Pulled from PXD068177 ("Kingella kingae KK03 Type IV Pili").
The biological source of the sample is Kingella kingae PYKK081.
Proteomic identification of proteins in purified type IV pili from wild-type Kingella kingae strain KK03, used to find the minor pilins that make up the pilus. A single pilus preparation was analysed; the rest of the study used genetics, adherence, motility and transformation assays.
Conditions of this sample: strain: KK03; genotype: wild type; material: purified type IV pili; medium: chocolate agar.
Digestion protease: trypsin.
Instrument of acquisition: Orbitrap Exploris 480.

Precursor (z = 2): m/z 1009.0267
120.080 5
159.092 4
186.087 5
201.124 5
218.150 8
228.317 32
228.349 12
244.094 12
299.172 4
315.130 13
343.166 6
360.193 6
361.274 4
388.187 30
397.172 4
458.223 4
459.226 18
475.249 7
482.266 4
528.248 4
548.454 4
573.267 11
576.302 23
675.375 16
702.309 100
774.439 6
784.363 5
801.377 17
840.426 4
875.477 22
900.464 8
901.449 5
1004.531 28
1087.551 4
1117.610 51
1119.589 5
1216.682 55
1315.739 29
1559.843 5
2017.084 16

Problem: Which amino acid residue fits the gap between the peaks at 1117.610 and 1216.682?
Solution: Observed 99.072, residue mass 99.068, matched to valine (V).

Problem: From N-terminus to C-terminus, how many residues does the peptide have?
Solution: Residues: 18.

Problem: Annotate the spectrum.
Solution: 702.309 = b6, 1216.682 = y11, 1117.610 = y10, 388.187 = b3, 1315.739 = y12, 1004.531 = y9, 576.302 = y5, 875.477 = y8, 459.226 = b4, 801.377 = b7, 675.375 = y6, 315.130 = ANE internal, 244.094 = NE internal, 573.267 = b5, 218.150 = y2, 475.249 = y4, 774.439 = y7, 360.193 = a3, 201.124 = y2-NH3, 186.087 = AN internal, 784.363 = b7-NH3, 299.172 = IAN internal, 458.223 = y4-NH3

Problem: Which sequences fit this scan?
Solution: [-17.0265]-QYIANEVVLETVVTQEAK - very high

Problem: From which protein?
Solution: peptidylprolyl isomerase (cbf2, A0AAX2J2Y4), residues 60 to 77.